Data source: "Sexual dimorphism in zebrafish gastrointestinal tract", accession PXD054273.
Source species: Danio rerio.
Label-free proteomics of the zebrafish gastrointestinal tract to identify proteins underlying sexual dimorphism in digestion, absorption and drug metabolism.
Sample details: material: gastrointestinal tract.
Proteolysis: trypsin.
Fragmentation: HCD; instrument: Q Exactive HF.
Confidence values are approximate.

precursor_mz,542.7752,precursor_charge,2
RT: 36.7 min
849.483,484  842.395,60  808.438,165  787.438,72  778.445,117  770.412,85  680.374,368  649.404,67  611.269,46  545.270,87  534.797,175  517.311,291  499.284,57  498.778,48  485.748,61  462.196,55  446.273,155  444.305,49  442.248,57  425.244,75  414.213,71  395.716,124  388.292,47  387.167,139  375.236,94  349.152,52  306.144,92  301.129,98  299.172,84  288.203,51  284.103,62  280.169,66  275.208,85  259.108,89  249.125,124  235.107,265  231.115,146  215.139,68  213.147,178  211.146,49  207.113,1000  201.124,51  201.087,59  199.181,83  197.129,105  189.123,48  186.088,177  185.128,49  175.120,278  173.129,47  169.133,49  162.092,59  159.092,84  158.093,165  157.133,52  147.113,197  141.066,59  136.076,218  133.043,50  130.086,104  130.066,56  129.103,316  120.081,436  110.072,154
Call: EFQYAASLR
Estimated confidence: 99%
Monoisotopic mass: 1083.5349 Da | Intensity explained: 33% | Backbone bonds with an ion: 7 of 8 | Protein: Zinc finger and BTB domain-containing 11 (zbtb11, F1RAC1) | Protein positions: 695-703 | Taxon: Danio rerio | Neutral mass: 1083.536 Da | Residues whose order the peaks leave open: E1-F2
Peak annotations: imm(F) 120.081, y6 680.374, y5 517.311, y1 175.120, imm(Y) 136.076, y1-NH3 158.093, y7 808.438, y4 446.273, b3-H2O 387.167, a2 249.125, y7-H2O²⁺ 395.716, y3 375.236, int YAA 306.144, b2-H2O 259.108, y2 288.203